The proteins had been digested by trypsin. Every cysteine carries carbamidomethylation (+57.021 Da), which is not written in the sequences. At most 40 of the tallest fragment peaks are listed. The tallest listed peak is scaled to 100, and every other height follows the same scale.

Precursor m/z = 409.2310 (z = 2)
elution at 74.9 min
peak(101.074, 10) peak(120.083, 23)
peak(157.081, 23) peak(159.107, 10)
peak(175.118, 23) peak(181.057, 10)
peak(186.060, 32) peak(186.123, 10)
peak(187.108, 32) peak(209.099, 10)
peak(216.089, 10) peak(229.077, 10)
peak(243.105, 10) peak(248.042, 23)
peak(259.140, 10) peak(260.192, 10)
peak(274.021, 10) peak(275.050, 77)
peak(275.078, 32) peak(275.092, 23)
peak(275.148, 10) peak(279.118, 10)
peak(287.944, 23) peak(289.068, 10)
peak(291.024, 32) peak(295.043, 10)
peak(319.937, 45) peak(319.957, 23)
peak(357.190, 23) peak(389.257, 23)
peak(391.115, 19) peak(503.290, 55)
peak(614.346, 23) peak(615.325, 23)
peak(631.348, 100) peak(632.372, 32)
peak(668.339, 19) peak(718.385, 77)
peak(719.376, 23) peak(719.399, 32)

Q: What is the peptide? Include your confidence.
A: VSQNLTR - 99%

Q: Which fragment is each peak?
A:
ion	m/z
y1	175.118
y3	389.257
y4	503.290
y5	631.348
y6	718.385
b2	187.108
y2-NH3	259.140
a2	159.107
imm Q	101.074
y6 iso1	719.376
y6 iso1	719.399

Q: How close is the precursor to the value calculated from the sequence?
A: The calculated value is m/z 409.2300, and the resulting error is +2.5 ppm.